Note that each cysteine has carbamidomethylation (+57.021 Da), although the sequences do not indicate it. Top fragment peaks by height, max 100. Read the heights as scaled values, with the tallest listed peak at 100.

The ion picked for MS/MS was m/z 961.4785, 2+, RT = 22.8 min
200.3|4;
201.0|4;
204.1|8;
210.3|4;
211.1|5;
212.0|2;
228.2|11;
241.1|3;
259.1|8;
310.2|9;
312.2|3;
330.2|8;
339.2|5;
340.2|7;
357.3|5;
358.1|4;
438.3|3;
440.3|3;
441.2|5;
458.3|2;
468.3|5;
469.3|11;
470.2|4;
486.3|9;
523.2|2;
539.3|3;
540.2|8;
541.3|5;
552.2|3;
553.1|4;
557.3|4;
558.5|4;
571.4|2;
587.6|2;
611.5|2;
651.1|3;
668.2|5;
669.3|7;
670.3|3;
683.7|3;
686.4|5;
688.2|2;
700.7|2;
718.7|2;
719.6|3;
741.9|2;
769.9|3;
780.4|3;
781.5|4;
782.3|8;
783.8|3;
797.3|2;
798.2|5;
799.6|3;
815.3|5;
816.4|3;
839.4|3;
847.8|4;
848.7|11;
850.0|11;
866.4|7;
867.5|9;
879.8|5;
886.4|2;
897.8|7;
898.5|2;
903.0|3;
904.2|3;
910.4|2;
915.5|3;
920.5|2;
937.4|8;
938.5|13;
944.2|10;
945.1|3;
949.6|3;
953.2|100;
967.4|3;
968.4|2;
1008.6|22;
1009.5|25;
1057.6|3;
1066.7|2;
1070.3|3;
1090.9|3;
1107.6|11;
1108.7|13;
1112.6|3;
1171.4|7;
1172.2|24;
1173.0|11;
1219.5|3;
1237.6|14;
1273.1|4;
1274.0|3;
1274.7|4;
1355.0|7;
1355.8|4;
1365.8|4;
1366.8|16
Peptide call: QVEEAEEVAASNLNKYK
Probability: 99%
Alternative assignments: none
Molecular formula: C82H132N22O31
Calculated monoisotopic mass: 1920.9429 Da
Error: -0.2 ppm
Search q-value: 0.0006
Precursor neutral mass: 1920.942 Da
Peak labels: b2-H2O (210.3), b2-NH3 (211.1), b2 (228.2), y2 (310.2), b3-H2O (339.2), b3-NH3 (340.2), b3 (357.3), y3 (438.3), a4 (458.3), b4-H2O (468.3), b4-NH3 or y8²⁺ (469.3), b4 (486.3), b5-H2O (539.3), b5-NH3 (540.2), b5 (557.3), b6-H2O (668.2), b6-NH3 (669.3), b6-NH3 isotope (670.3), b6 (686.4), b7-H2O (797.3), b7 (815.3), y7 (866.4), y8-NH3 (920.5), y8 (937.4), b9-H2O (967.4), y9 (1008.6), y10 (1107.6), y12 (1365.8)

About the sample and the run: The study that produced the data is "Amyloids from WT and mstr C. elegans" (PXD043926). The sample comes from Caenorhabditis elegans. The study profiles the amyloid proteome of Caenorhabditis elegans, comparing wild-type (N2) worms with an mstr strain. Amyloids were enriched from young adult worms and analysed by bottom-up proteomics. The proteins underwent trypsin digestion. The instrument in this experiment was Orbitrap Fusion Lumos; ions were fragmented by HCD. Fragments were measured at unit resolution, so match them within 0.5 m/z.